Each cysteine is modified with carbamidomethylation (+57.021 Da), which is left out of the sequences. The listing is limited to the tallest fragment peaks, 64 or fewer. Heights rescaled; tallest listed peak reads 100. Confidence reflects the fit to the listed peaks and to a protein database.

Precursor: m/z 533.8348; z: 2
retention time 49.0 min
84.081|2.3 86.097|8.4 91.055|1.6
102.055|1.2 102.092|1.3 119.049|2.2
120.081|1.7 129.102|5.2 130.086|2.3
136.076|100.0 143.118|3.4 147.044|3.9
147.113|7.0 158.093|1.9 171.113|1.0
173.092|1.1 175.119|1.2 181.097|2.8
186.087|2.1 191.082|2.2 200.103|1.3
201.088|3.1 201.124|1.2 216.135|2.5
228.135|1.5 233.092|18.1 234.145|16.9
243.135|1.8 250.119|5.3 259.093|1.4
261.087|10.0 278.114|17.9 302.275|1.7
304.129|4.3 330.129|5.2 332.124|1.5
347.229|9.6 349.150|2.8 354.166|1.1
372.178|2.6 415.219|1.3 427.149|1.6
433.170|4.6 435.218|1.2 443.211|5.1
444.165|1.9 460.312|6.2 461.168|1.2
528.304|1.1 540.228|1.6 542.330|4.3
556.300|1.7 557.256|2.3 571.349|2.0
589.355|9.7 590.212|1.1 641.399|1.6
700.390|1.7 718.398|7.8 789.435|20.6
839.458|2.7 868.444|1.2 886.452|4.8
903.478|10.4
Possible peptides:
1) QALIVPVAQK (0.90)
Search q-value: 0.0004
Source protein: threonine--tRNA ligase (Esi_0152_0057, D8LFY0)
Protein positions: 614-623
Matched peaks: 147.113 is y1+; 542.330 is y5+; 641.399 is y6+; 200.103 is b2+; 129.102 is y1-H2O+; 130.086 is y1-NH3+; 84.081 is immonium K-NH3; 86.097 is immonium L/I
Another precursor seems to contribute: YNAEELLSK (2+, m/z 533.77): 234.145 is y2+; 278.114 is b2+; 347.229 is y3+; 349.150 is b3+; 460.312 is y4+; 589.355 is y5+; 718.398 is y6+; 789.435 is y7+; 903.478 is y8+

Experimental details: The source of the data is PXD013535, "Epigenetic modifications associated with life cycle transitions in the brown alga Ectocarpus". The sample originates from Ectocarpus siliculosus. Conditions of this sample: strain: Ec32; material: histones from isolated nuclei; extract: acid-extracted histones, SDS-PAGE gel band, protease digest. The peptides come from proteins digested with trypsin. Run on Q Exactive HF-X, fragmented with HCD.